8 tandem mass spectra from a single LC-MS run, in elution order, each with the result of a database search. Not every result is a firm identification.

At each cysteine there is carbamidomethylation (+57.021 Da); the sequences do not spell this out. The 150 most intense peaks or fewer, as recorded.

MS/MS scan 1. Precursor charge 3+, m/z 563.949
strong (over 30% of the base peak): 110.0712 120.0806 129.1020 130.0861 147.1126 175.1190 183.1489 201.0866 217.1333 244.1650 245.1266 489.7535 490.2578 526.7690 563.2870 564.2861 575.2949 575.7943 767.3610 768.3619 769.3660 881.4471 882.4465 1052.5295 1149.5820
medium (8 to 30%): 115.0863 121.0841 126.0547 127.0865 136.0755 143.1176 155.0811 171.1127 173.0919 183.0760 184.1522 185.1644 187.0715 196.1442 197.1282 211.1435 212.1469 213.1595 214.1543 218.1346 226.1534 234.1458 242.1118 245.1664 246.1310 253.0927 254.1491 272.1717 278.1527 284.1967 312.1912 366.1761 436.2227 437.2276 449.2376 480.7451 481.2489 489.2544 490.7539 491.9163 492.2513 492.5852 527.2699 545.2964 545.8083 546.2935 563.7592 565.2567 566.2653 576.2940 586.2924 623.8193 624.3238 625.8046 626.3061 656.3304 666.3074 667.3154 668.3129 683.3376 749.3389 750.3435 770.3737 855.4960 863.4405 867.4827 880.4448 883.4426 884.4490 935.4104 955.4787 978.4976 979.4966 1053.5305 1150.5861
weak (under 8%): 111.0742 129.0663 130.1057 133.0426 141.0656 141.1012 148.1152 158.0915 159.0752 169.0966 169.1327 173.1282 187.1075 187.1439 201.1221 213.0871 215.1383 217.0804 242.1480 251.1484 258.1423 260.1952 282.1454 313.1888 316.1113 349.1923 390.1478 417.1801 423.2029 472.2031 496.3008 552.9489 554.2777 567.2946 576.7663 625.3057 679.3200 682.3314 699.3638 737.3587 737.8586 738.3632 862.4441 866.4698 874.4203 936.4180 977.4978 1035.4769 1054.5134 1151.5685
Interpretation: EAVSGPPPADLCHALR
Estimated confidence: confident, 99%
Marked peaks: 110.07 [immonium H], 111.07 [immonium H 13C], 133.04 [immonium C(cam)], 158.09 [y1-17], 173.09 [a2], 175.12 [y1], 183.08 [b2-18], 201.09 [b2], 242.11 [internal-SGP], 282.15 [b3-18], 496.30 [y4], 526.77 [y9^2], 527.27 [y9^2 13C], 575.29 [y10^2], 575.79 [y10^2 13C], 576.29 [y10^2 13C2], 623.82 [y11^2], 624.32 [y11^2 13C], 656.33 [y5], 666.31 [b13^2], 884.45 [y7], 955.48 [y8], 1052.53 [y9], 1053.53 [y9 13C], 1149.58 [y10], 1150.59 [y10 13C]

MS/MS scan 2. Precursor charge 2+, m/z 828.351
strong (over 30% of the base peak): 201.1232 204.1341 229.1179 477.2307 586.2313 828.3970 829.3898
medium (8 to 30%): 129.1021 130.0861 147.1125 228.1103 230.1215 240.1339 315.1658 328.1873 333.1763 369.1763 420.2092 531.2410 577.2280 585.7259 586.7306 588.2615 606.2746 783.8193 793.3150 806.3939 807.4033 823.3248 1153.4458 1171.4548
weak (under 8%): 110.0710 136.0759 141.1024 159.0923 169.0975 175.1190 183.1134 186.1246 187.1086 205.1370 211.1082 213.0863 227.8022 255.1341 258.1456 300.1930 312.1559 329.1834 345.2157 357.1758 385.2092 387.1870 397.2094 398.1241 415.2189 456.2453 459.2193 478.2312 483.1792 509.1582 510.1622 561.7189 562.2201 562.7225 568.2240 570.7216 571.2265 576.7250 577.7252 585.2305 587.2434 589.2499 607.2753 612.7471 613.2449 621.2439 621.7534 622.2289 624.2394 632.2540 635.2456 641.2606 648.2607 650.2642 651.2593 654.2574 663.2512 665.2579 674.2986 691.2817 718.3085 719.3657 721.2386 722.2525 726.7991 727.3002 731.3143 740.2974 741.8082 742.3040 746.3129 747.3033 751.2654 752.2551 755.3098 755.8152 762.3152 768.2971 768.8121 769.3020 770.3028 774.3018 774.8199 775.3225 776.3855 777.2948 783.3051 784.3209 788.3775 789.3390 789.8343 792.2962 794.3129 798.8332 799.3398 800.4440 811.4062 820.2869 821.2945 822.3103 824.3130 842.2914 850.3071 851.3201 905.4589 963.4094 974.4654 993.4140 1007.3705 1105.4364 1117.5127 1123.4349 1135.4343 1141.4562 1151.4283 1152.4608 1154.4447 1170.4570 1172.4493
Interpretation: VEVSAPDVSIEGSEGK with an iron(III) ion in place of three protons (+52.911 Da) (unlocalised)
Estimated confidence: fairly confident, 90%
Marked peaks: 129.10 [y1-18], 130.09 [y1-17], 141.10 [internal-AP-28], 147.11 [y1], 169.10 [internal-AP], 186.12 [y2-18], 187.11 [y2-17], 201.12 [a2], 204.13 [y2], 205.14 [y2 13C], 211.11 [b2-18], 229.12 [b2], 230.12 [b2 13C], 240.13 [internal-VSA-18], 258.15 [internal-VSA], 300.19 [a3], 315.17 [y3-18], 328.19 [b3], 333.18 [y3], 387.19 [internal-EVSA], 397.21 [b4-18], 415.22 [b4], 420.21 [y4], 459.22 [y5-18], 477.23 [y5], 478.23 [y5 13C], 576.73 [y11-18^2], 585.73 [y11^2], 588.26 [y6-18], 589.25 [y6-17], 606.27 [y6], 607.28 [y6 13C], 621.24 [y12^2], 719.37 [y7], 788.38 [y8-18], 806.39 [y8], 807.40 [y8 13C], 850.31 [b8], 905.46 [y9], 1170.46 [y11]

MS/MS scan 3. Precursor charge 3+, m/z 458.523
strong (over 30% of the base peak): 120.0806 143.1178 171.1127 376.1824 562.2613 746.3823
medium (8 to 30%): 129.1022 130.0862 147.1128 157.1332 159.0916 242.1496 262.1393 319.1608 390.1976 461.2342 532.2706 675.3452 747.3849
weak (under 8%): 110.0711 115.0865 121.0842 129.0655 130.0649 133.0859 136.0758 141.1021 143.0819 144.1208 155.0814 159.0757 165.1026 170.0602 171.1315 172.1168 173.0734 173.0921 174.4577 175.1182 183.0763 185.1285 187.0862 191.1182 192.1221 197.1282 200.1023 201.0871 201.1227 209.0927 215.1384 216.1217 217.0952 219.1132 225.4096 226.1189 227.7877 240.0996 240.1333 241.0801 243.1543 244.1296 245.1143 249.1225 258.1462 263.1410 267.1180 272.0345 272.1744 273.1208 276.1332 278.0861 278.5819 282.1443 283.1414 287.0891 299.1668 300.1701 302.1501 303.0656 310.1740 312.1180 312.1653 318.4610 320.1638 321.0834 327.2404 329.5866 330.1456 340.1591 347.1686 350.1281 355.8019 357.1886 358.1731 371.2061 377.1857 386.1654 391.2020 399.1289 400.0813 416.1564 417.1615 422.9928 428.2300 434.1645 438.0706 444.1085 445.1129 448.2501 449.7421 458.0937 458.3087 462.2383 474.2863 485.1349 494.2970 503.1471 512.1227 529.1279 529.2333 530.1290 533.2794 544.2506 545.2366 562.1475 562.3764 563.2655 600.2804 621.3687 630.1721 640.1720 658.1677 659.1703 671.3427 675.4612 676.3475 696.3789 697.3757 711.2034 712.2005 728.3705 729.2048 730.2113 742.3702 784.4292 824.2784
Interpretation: EAFQEALAAAGDK with an iron(III) ion in place of three protons (+52.911 Da); the site is not settled
Estimated confidence: fairly confident, 90%
Marked peaks: 120.08 [immonium F], 121.08 [immonium F 13C], 129.10 [y1-18], 130.09 [y1-17], 147.11 [y1], 200.10 [internal-AAG], 244.13 [y2-18], 245.11 [y2-17], 262.14 [y2], 263.14 [y2 13C], 319.16 [y3], 320.16 [y3 13C], 347.17 [internal-AFQ], 390.20 [y4], 391.20 [y4 13C], 461.23 [y5], 462.24 [y5 13C], 529.13 [b4], 530.13 [b4 13C], 532.27 [y6], 630.17 [a5], 658.17 [b5], 659.17 [b5 13C], 729.20 [b6], 730.21 [b6 13C], 824.28 [b7-18]

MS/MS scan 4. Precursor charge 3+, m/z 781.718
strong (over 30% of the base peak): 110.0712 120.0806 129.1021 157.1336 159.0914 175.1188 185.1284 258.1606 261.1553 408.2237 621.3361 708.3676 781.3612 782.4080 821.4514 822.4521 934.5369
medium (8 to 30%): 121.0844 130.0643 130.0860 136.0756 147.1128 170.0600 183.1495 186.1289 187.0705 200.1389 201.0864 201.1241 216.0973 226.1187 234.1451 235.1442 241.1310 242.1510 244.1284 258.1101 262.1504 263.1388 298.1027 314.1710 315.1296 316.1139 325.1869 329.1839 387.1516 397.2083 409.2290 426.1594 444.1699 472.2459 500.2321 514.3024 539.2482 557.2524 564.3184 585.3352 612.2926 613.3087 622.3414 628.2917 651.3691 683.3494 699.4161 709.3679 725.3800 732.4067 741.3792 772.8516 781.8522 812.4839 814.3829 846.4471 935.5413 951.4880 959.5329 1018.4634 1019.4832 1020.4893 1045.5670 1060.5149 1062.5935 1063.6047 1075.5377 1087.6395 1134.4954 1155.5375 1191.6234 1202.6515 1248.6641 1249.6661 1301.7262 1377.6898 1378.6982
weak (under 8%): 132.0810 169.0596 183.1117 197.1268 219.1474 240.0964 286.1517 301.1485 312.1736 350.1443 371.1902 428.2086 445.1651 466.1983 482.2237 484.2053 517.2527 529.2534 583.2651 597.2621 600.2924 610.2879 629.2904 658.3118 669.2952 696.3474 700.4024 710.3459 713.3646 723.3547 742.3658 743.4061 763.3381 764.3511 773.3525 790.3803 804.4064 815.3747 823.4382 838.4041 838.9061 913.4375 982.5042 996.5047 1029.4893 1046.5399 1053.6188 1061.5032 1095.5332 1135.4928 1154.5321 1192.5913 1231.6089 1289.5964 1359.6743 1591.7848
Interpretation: WVNVDHPINLGDEQLSQYSK via the M+1 peak
Estimated confidence: fairly confident, 90%
Marked peaks: 110.07 [immonium H], 129.10 [y1-18], 130.09 [y1-17], 136.08 [immonium Y], 147.11 [y1], 159.09 [immonium W], 234.15 [y2], 258.16 [a2], 263.14 [y4^2], 286.15 [b2], 325.19 [internal-PIN], 329.18 [internal-QLS], 350.14 [internal-DHP], 371.19 [internal-EQL], 397.21 [y3], 472.25 [b8-18^2], 597.26 [b5-17], 612.29 [y5], 708.37 [y6-17], 709.37 [y6-17 13C], 725.38 [y6], 913.44 [y16-18^2], 1075.54 [b9], 1154.53 [y10], 1155.54 [y10 13C], 1591.78 [y14]

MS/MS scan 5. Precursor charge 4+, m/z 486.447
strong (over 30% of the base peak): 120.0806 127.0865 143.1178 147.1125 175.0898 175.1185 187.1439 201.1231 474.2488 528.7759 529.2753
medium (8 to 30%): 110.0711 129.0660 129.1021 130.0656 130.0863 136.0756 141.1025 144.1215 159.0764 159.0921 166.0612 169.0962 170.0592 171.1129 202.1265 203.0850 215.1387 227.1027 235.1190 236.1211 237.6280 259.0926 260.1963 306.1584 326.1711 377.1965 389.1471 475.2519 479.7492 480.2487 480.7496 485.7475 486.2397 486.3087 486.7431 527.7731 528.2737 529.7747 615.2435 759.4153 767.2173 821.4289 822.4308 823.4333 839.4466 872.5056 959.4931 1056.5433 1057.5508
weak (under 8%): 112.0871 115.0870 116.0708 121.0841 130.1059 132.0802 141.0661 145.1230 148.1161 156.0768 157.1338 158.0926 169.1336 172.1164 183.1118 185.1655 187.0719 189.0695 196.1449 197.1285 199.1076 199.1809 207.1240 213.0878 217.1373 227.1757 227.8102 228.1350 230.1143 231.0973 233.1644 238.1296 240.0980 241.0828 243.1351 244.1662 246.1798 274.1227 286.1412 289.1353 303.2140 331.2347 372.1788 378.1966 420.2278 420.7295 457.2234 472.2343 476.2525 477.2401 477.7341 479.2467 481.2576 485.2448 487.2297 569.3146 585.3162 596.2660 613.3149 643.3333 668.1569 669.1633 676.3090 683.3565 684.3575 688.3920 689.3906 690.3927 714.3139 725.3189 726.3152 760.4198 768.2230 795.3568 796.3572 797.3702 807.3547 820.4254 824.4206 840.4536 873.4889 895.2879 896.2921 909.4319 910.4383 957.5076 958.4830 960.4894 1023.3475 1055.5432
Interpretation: AMADPEVQQIMSDPAMR with an iron(III) ion in place of three protons (+52.911 Da) (unlocalised)
Estimated confidence: fairly confident, 90%
Marked peaks: 112.09 [immonium R-17], 158.09 [y1-17], 175.09 [a2], 175.12 [y1], 203.09 [b2], 237.63 [y4^2], 238.13 [y4^2 13C], 274.12 [b3], 286.14 [y5-18^2], 289.14 [y2-17], 306.16 [y2], 377.20 [y3], 378.20 [y3 13C], 389.15 [b4], 457.22 [y4-17], 474.25 [y4], 475.25 [y4 13C], 476.25 [y4 13C2], 668.16 [b6], 669.16 [b6 13C], 676.31 [y6], 767.22 [b7], 768.22 [b7 13C], 807.35 [y7], 895.29 [b8], 896.29 [b8 13C], 1023.35 [b9]

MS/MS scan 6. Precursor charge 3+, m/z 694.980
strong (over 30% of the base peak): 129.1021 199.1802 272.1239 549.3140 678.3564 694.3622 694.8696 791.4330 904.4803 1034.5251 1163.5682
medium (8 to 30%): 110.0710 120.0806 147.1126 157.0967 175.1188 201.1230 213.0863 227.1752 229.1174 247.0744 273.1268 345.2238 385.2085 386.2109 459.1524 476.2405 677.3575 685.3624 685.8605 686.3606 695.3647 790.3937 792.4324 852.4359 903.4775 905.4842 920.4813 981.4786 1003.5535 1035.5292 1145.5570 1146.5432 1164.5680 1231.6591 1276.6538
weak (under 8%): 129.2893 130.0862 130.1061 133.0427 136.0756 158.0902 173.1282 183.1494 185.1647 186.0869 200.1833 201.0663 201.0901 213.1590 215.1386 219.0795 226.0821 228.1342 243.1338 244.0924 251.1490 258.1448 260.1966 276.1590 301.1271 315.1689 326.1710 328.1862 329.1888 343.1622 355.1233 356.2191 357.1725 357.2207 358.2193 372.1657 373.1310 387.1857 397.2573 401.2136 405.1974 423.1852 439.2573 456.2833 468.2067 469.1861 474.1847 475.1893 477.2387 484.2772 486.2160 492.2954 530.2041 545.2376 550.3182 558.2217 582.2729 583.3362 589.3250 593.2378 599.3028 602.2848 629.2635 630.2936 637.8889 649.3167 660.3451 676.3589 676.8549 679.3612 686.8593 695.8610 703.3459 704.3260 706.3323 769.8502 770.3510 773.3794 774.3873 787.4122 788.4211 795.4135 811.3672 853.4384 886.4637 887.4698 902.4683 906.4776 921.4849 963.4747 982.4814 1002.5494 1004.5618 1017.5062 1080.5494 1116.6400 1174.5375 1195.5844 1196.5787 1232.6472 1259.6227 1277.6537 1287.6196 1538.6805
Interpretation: MDINAPDMDVQ[Deamidated]GPDWHLK
Estimated confidence: fairly confident, 90%
Marked peaks: 110.07 [immonium H], 129.10 [y1-18], 130.09 [y1-17], 130.11 [y1-18 13C], 147.11 [y1], 219.08 [a2], 247.07 [b2], 260.20 [y2], 397.26 [y3], 545.24 [b5], 583.34 [y4], 769.85 [y13^2], 770.35 [y13^2 13C], 795.41 [y6], 852.44 [y7], 853.44 [y7 13C], 963.47 [y8-18], 981.48 [y8], 982.48 [y8 13C], 1080.55 [y9], 1538.68 [y13]

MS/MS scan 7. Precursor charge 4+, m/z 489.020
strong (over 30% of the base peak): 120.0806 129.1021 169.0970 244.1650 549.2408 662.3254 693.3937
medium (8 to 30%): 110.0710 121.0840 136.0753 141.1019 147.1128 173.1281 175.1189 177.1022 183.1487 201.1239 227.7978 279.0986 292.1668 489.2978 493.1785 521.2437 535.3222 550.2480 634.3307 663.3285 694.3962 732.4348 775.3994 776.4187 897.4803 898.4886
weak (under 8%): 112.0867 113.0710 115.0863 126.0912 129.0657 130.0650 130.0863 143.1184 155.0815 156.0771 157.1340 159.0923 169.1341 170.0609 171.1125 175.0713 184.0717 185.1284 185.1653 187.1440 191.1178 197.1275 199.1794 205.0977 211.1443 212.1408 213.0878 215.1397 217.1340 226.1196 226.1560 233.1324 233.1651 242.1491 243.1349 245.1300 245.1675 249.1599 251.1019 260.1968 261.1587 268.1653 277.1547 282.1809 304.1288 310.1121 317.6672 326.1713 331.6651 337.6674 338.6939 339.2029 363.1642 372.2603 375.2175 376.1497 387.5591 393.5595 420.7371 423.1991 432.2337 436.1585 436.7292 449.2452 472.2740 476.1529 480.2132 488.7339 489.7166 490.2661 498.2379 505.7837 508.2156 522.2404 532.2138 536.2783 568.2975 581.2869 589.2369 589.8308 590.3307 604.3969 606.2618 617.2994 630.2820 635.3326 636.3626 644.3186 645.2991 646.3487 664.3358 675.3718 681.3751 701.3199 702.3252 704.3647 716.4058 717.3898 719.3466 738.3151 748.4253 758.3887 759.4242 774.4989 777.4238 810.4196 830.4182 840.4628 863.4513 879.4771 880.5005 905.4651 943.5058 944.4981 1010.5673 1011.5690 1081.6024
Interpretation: VLM[Dioxidation]KSPSPALHPPQKYK
Estimated confidence: doubtful, 30%
Marked peaks: 110.07 [immonium H], 129.10 [y1-18], 130.09 [y1-17], 136.08 [immonium Y], 147.11 [y1], 185.17 [a2], 393.56 [y10^3], 436.73 [b8^2], 449.25 [y7^2], 505.78 [y8^2], 589.83 [y10^2], 590.33 [y10^2 13C], 646.35 [y5-17], 758.39 [b14^2], 775.40 [b7], 897.48 [y7], 898.49 [y7 13C], 943.51 [b9], 1010.57 [y8], 1011.57 [y8 13C], 1081.60 [y9]

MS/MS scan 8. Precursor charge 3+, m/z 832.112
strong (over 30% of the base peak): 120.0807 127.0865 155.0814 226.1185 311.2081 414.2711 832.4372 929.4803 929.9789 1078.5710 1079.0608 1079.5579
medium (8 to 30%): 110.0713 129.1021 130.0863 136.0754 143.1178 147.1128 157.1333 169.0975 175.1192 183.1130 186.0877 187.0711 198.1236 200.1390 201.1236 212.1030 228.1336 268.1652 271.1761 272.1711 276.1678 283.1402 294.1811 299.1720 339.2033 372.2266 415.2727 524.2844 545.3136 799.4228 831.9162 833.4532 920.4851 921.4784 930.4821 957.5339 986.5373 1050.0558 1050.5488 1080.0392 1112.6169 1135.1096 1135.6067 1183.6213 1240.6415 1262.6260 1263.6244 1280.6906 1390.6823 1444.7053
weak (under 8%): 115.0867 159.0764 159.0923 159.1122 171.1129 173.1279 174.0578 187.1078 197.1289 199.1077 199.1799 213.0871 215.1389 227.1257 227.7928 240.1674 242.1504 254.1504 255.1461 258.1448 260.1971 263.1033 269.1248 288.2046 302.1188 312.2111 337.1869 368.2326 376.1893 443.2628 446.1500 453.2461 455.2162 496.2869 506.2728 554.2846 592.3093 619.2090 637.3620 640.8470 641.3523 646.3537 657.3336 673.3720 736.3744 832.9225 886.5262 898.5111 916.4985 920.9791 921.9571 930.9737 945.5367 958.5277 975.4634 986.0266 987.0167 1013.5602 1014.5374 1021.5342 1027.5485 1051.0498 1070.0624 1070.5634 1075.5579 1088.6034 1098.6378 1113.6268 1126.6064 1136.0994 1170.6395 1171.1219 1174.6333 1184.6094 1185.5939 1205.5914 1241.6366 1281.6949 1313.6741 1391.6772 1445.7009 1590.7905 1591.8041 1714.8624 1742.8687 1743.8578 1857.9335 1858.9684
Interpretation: GPAIGGALPGISIQGPEGNLQMPGIK, carrying a sodium ion in place of a proton (+21.982 Da) at an undetermined site
Estimated confidence: fairly confident, 90%
Marked peaks: 127.09 [a2], 129.10 [y1-18], 130.09 [y1-17], 143.12 [internal-IG-28], 147.11 [y1], 155.08 [b2], 159.11 [y3^2], 169.10 [internal-PA], 171.11 [internal-IG], 173.13 [internal-IS-28], 183.11 [internal-IS-18], 186.09 [internal-QG], 198.12 [a3], 200.14 [internal-NL-28], 201.12 [internal-IS], 226.12 [b3], 228.13 [internal-NL], 242.15 [internal-IQ], 258.14 [internal-GIS], 260.20 [y2], 268.17 [internal-LPG], 283.14 [internal-QGP], 299.17 [internal-IQG], 311.21 [a4], 312.21 [a4 13C], 337.19 [y6^2], 339.20 [b4], 414.27 [y4], 415.27 [y4 13C], 453.25 [b6], 496.29 [a7], 506.27 [b7-18], 524.28 [b7], 545.31 [y5], 637.36 [b8], 673.37 [y6], 886.53 [b11-18], 920.49 [y18-18^2], 920.98 [y18-18^2 13C], 921.48 [y18-18^2 13C2], 929.48 [y18^2], 929.98 [y18^2 13C], 930.48 [y18^2 13C2], 957.53 [y9], 986.03 [y19^2], 1021.53 [y20^2], 1050.06 [y21^2], 1050.55 [y21^2 13C], 1051.05 [y21^2 13C2], 1070.06 [y22-17^2], 1070.56 [y22-17^2 13C], 1078.57 [y22^2], 1126.61 [y23-17^2], 1135.11 [y23^2], 1135.61 [y23^2 13C], 1136.10 [y23^2 13C2], 1170.64 [y24^2], 1205.59 [y11], 1262.63 [y12], 1263.62 [y12 13C], 1390.68 [y13], 1391.68 [y13 13C], 1590.79 [y15], 1591.80 [y15 13C], 1742.87 [y17-18], 1743.86 [y17-18 13C], 1857.93 [y18]

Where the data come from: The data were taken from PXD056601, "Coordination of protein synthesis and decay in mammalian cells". Sample source (organism): Mus musculus. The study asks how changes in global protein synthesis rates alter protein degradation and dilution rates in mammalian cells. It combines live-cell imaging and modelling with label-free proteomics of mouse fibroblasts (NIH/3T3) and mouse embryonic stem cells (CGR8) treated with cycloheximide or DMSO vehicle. Digestion of the proteins employed trypsin. Spectra from Orbitrap Exploris 480, fragmentation method HCD.